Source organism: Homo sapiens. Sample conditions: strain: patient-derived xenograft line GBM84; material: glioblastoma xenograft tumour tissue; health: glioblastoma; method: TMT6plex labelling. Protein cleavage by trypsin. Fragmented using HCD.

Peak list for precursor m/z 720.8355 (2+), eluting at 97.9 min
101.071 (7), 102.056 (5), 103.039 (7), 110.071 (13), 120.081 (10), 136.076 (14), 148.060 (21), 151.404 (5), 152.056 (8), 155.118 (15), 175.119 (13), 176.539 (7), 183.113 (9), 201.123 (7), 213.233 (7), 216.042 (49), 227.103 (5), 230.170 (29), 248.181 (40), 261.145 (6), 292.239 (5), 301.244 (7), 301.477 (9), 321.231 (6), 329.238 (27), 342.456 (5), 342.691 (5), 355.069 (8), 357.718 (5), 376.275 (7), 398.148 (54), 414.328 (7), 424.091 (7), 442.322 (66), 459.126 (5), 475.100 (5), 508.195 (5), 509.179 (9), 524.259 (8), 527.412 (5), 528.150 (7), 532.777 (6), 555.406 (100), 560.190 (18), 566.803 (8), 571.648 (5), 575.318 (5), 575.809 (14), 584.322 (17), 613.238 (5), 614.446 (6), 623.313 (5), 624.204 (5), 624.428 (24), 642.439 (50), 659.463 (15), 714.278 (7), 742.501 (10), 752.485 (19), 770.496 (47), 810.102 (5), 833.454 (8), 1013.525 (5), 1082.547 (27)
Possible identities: {"(+229.16)-VLLSQY(+79.97)S(+79.97)LE": "secure"}
Modifications: a TMT 6/10/11-plex tag on the N-terminus, phosphorylation on Y6 and phosphorylation on S7 | Chemical formula: C56[13C]4H100N11[15N]O24P2 | Calculated mass: 1439.6553 Da | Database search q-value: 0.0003 | Organism: Homo sapiens | Observed mass: 1439.656 Da
Identified fragments: immonium Q (101.071), immonium E (102.056), immonium Y (136.076), y1 (148.060), int. LS-18 (183.113), int. LS (201.123), immonium Y(ph) (216.042), tag ion (230.170), y2 (261.145), a1 (301.244), b1 (329.238), a2 (414.328), b2 (442.322), int. SQY(+79.97) (459.126), a3 (527.412), b3 (555.406), a4 (614.446), b4-18 (624.428), b4 (642.439), a5 (742.501), b5-18 (752.485), b5 (770.496), b6 (1013.525), b7-98 (1082.547)